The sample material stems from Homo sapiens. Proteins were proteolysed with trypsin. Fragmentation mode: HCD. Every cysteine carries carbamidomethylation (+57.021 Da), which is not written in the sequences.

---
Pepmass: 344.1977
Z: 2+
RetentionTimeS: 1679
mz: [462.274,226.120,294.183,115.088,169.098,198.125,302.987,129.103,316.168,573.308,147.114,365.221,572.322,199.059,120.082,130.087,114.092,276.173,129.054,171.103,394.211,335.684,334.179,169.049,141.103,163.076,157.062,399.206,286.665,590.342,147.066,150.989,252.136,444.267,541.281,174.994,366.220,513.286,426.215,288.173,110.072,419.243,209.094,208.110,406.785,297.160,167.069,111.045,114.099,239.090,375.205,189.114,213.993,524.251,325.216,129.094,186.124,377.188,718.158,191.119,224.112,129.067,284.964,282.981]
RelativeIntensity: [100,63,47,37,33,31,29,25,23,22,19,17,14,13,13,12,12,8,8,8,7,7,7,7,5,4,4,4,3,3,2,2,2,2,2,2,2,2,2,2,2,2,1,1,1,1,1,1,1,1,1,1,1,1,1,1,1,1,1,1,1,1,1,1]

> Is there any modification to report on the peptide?
No reportable modification.

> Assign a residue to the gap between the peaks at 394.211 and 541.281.
That is a gap of 147.070, so it matches phenylalanine (F) (residue mass 147.068).

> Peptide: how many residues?
6 amino acid residues.

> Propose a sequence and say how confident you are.
PQPAFK
Conf.: 95%
Alternative assignments: none close

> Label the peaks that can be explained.
120.082 F immonium, 129.103 y1-H2O, 130.087 y1-NH3, 141.103 internal-PA-CO, 147.114 y1, 169.098 internal-PA, 198.125 a2, 208.110 b2-H2O, 209.094 b2-NH3, 226.120 b2, 276.173 y2-H2O, 294.183 y2, 297.160 internal-QPA, 316.168 internal-PAF, 335.684 precursor-NH3^2, 365.221 y3, 377.188 b4-NH3, 394.211 b4, 444.267 y4-H2O, 462.274 y4, 513.286 a5, 524.251 b5-NH3, 541.281 b5, 573.308 y5-NH3

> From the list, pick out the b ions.
b2, b4 and b5.